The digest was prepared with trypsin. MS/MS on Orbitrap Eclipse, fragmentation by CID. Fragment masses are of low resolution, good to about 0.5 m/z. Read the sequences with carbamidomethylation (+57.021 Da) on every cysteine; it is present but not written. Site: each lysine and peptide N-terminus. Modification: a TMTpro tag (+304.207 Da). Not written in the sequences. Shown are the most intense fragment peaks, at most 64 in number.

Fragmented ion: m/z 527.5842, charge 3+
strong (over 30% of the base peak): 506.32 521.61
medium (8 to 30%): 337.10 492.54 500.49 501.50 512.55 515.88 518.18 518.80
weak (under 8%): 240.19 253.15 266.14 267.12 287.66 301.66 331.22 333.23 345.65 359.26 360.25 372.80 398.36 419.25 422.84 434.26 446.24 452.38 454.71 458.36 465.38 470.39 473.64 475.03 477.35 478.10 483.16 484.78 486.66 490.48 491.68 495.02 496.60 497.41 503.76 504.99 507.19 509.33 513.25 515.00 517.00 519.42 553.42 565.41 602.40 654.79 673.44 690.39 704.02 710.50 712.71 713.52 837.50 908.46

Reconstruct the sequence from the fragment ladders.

Precursor record: m/z 527.5842 | charge 3+ | neutral mass 1579.731 Da.

The y-ion series, read from the C-terminus, with a start of 19.018 (water plus a proton):
y ion 553.42: +534.40 = residues not identified by this step
y ion 690.39: +136.97 = H
y ion 837.50: +147.11 = tentatively F, or M(+15.99)
y ion 908.46: +70.96 = A
How far from the last y ion to MH+? 672.28 = residues not identified by this step

Beginning at a proton (1.007), read the b ions from the N-terminus:
b1 465.38: +464.37 = C(+57.02) with the terminal +304.21
b2 602.40: +137.02 = H

The complement of y 908.46 lies 70.89 from b 602.40: A

The steps fix CHAA[gap 147.11]H[gap 534.40], where a mass stands for residues that they leave open.

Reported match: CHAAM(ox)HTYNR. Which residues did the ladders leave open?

M(ox) weighs 147.035, for the gap of 147.11.
TYNR weighs 534.255, for the gap of 534.40.
Whole peptide: calculated 1579.731 Da, measured 1579.731.

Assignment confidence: secure
Fragment assignments:
mz,ion
465.38,b1
521.61,parent-H2O^3+
553.42,y4
602.40,b2
690.39,y5
837.50,y6
908.46,y7